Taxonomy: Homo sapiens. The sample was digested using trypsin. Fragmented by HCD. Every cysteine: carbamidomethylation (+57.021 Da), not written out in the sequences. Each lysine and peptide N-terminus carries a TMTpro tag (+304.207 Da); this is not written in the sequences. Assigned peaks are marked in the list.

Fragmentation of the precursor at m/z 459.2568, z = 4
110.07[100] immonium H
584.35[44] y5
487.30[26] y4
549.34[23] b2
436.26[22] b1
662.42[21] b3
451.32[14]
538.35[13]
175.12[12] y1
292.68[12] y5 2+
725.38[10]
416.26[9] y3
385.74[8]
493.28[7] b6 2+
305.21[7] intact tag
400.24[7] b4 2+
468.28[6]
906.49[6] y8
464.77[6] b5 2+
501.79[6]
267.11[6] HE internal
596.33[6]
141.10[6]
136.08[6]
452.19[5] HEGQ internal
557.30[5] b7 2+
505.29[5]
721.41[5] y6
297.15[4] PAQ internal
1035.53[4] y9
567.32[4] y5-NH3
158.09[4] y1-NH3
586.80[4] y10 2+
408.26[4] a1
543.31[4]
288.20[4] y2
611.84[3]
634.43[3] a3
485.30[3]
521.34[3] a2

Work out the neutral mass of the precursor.
The neutral mass is 1832.998 Da, from (m/z − 1.00728) × 4.

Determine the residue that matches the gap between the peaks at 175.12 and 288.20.
They sit 113.08 apart, and that matches leucine or isoleucine (L/I) (residue mass 113.08).

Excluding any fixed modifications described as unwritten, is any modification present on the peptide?
None.

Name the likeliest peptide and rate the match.
1. MLLHEGQHPAQLR | 0.99

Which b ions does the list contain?
b1, b2, b3, b4, b5, b6 and b7.